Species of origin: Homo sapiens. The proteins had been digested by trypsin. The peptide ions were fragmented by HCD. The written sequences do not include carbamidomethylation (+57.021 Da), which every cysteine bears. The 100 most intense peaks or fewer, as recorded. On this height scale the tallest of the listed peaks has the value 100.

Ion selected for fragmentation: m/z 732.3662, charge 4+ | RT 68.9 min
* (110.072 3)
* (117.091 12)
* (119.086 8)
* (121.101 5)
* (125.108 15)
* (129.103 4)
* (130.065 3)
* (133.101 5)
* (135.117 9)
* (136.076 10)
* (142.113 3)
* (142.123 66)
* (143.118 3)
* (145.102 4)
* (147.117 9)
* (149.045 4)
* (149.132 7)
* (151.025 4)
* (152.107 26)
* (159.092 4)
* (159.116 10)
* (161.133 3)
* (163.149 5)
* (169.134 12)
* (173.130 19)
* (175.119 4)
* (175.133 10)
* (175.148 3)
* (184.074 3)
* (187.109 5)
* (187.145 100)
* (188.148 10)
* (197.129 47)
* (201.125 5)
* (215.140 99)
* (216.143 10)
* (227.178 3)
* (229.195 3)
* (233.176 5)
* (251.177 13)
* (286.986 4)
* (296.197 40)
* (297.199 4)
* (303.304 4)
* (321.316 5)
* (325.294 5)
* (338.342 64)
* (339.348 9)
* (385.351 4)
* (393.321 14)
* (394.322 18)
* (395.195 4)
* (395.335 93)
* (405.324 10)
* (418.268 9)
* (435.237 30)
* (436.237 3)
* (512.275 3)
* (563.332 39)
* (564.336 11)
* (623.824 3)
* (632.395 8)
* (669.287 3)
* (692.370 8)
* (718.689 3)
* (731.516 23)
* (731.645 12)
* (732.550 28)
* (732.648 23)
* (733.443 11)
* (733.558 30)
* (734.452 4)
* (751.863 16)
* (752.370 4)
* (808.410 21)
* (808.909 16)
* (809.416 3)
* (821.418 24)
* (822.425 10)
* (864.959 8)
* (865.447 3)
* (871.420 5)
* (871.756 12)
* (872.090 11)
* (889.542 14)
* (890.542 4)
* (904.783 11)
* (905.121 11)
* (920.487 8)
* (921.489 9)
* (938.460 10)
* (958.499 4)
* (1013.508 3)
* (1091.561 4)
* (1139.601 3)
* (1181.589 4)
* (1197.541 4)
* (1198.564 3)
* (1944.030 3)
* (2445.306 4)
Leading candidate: LTVSESEHQWLLEQTSHVEEKPYR via the M+1 peak (probable, 90%)
Mods: none | Calculated monoisotopic mass: 2924.4305 Da | Intensity explained: 46% | Cleavages seen: 11 of 23 | Protein: Alpha/beta-tubulin-N-acetyltransferase 9 (NAT9, Q9BTE0) | Protein positions: 177-200 | Protein's organism: Homo sapiens | Residues whose order the peaks leave open: L1-T2, S4-W10, E13-H17, P22-Y23
Identified fragments: immonium H (110.07), immonium Y (136.08), immonium W (159.09), internal-TV-CO (173.13), y1 (175.12), internal-VS (187.11), a2 (187.15), a2 isotope (188.15), b2-H2O (197.13), internal-TV (201.13), b2 (215.14), b2 isotope (216.14), internal-LL (227.18), b3-H2O (296.20), b3-H2O isotope (297.20), y3 (435.24), y3 isotope (436.24), b5-H2O (512.28), y4 (563.33), y4 isotope (564.34), y5 (692.37), y12^2 (751.86), y12^2 isotope (752.37), y13^2 (808.41), y13^2 isotope (808.91), y13^2 2nd isotope (809.42), y6 (821.42), y6 isotope (822.43), y14^2 (864.96), y21^3 (871.42), y21^3 isotope (871.76), y21^3 2nd isotope (872.09), y7 (920.49), y7 isotope (921.49), y16-NH3^2 (1013.51)